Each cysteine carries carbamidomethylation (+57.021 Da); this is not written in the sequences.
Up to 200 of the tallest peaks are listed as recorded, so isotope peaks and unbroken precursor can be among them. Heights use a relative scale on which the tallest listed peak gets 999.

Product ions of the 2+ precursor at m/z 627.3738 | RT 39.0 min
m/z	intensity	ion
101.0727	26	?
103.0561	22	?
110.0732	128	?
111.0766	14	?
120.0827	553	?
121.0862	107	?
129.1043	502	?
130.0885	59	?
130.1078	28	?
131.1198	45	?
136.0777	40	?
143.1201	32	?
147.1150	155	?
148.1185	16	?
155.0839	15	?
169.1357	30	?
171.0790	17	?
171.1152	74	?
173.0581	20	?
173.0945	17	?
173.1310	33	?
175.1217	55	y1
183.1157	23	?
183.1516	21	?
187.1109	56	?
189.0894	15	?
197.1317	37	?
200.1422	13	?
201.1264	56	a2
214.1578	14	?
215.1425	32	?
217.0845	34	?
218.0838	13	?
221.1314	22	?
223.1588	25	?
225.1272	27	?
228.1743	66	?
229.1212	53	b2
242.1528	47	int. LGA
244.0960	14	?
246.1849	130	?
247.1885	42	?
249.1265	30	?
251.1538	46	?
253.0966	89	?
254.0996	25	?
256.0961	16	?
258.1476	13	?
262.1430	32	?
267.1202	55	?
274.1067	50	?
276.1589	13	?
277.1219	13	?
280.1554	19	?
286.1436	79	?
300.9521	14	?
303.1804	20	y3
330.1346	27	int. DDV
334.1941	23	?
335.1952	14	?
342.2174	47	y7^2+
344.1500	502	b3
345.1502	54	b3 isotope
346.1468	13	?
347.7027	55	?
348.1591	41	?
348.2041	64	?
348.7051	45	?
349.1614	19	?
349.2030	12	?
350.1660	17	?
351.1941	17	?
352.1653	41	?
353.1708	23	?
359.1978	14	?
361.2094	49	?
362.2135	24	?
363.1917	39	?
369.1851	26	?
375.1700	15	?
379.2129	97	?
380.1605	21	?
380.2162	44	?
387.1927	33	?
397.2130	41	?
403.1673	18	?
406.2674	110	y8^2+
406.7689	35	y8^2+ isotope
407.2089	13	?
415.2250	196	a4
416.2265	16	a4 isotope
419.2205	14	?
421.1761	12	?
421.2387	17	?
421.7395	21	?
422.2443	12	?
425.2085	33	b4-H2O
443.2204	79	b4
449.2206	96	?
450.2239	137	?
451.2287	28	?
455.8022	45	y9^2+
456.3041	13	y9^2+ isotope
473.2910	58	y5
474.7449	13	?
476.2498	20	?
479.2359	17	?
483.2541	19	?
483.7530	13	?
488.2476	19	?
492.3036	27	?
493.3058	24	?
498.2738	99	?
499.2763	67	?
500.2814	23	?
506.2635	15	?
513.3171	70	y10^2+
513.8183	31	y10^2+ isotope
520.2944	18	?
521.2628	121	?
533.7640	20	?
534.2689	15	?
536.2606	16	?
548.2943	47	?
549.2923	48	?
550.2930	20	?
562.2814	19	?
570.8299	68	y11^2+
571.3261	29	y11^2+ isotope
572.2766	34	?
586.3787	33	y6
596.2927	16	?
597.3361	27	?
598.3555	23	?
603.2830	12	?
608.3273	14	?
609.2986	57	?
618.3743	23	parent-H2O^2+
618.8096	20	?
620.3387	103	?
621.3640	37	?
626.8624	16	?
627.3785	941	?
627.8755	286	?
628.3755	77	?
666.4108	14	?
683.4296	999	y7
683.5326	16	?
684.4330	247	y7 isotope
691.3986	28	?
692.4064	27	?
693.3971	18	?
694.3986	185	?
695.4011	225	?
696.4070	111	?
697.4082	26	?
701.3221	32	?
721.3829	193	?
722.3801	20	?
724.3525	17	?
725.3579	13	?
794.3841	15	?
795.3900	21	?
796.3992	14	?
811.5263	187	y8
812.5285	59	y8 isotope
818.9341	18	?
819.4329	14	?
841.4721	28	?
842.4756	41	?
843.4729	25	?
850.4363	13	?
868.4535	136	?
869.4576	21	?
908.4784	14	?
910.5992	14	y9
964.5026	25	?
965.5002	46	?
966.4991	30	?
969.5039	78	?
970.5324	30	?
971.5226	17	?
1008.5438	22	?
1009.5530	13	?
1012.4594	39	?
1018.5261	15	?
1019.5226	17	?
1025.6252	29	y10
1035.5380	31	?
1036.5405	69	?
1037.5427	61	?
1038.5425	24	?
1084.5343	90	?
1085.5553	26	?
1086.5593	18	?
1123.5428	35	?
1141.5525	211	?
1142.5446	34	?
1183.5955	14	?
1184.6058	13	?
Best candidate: LDDVKPIGLGAR - 99%
Mods: none
Elemental formula: C55H96N16O17
Mass error: +15.2 ppm
Intensity explained: 27%
Taxon: Brochothrix thermosphacta
Order not fixed by the main ion series: G8-L9, G10-A11
Apparently also in the isolation window: IGDTFTVASSEK, charge 2, m/z 627.83; its peaks: y1 147.1150, b2 171.1152, y2 276.1589, b3 286.1436, y3 363.1917, b4 387.1927, y4 450.2239, y5 521.2628, y6 620.3387, y7 721.3829, y8 868.4535, y9 969.5039, y10 1084.5343, y11 1141.5525

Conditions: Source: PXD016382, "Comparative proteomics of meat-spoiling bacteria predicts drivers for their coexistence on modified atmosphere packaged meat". Recorded for this sample: material: bacterial cells; medium: meat simulation medium; time: exponential growth phase. Cleaved with trypsin. The instrument in this experiment was Q Exactive HF-X; ions were fragmented by HCD.